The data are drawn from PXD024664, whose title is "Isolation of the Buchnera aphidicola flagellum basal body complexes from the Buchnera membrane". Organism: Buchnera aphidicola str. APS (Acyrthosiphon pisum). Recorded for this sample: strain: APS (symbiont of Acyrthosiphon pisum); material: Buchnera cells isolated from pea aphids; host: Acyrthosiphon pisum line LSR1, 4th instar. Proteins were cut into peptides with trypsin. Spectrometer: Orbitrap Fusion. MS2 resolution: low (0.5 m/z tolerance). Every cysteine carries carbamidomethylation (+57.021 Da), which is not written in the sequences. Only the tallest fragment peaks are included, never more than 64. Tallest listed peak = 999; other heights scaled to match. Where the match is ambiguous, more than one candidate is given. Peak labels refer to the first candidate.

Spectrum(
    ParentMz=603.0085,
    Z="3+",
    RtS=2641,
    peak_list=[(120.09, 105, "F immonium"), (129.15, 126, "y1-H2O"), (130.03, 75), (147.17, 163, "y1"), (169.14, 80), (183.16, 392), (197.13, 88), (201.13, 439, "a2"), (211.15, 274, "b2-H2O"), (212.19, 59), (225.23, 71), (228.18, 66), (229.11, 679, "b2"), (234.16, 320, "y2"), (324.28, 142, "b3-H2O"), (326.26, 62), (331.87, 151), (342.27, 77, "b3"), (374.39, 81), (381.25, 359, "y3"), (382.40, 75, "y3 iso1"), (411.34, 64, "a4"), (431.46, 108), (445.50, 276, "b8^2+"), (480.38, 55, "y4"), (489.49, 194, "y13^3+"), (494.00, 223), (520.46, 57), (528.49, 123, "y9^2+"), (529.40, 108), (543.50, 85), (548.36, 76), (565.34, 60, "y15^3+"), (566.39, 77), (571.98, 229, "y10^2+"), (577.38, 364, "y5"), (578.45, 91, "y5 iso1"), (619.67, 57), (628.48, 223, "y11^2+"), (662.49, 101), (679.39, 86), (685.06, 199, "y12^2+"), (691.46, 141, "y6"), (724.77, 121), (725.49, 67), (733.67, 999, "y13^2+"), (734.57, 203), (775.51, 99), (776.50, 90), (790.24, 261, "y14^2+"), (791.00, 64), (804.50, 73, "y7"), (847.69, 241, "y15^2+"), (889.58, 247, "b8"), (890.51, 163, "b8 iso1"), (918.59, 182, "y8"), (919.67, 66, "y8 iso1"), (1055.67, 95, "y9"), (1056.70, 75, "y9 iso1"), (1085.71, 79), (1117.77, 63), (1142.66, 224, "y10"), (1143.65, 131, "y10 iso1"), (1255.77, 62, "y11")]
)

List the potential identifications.
IDLPLLSHNINPVFSK
Chance of being right: 99%

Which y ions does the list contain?
y1, y2, y3, y4, y5, y6, y7, y8, y9, y10, y11, y12, y13, y14 and y15.

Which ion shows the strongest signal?
The peak at m/z 733.67 comes from y13^2+, that is, the last 13 residues (PLLSHNINPVFSK), charge 2+.

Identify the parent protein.
Threonine synthase (thrC, P57289), residues 406 to 421.

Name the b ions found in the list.
b2, b3 and b8.